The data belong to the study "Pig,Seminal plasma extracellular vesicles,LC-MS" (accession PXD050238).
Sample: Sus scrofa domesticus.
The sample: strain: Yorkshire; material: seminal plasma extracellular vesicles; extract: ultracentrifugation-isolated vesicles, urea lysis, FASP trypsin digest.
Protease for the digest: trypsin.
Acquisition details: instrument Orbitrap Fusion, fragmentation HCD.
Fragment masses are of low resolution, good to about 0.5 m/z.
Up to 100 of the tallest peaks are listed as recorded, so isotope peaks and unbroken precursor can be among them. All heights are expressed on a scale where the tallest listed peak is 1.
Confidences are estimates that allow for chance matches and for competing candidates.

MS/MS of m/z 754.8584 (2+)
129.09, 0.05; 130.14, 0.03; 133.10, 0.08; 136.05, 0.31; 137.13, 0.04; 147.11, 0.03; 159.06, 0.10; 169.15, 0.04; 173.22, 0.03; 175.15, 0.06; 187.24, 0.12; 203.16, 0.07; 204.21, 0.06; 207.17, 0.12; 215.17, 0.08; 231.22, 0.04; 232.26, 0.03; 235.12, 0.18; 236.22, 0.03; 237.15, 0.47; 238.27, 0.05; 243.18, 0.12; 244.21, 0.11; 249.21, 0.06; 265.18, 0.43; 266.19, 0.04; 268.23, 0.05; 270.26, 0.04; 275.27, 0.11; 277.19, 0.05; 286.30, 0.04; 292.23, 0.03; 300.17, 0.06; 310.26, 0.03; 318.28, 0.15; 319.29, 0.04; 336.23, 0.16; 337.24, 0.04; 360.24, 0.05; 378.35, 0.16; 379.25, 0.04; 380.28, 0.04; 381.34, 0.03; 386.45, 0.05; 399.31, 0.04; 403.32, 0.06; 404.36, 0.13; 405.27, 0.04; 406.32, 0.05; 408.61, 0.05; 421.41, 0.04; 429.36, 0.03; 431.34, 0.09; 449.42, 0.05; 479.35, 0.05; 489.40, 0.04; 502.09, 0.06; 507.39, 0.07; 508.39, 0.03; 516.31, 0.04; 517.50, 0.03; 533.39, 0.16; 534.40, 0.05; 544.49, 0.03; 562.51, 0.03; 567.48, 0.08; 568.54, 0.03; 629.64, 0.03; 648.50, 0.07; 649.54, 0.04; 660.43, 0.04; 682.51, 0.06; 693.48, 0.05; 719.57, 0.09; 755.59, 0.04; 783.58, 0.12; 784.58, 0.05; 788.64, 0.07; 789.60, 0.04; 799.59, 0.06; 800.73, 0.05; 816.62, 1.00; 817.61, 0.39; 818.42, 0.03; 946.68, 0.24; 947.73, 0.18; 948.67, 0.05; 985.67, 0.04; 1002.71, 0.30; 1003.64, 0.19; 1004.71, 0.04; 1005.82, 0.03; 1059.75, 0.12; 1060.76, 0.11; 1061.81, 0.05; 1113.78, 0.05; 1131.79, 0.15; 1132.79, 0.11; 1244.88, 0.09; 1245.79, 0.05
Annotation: 175.15 y1 +R | 404.36 y3 +TQ | 533.39 y4 +E | 648.50 y5 +D | 719.57 y6 +A | 816.62 y7 +P | 1002.71 y8 +W | 1131.79 y9 +E | 1244.88 y10 +L | 265.18 b2 +TY | 378.35 b3 +L | 507.39 b4 +E | 693.48 b5 +W | 286.30 y2-NH3 | 489.40 b4-H2O | 237.15 a2 | 479.35 a4 | 136.05 imm Y | 159.06 imm W | 379.25 b3+i | 405.27 y3+i | 508.39 b4+i | 534.40 y4+i | 817.61 y7+i | 1003.64 y8+i | 1132.79 y9+i | 1245.79 y10+i
Rank 1: TYLEWPADETQR
P(correct): 0.99
Also possible: none found
Theoretical neutral mass: 1507.6943 Da; Bonds covered: 9 of 11; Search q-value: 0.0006; Order taken from the database: T1-Y2, T10-Q11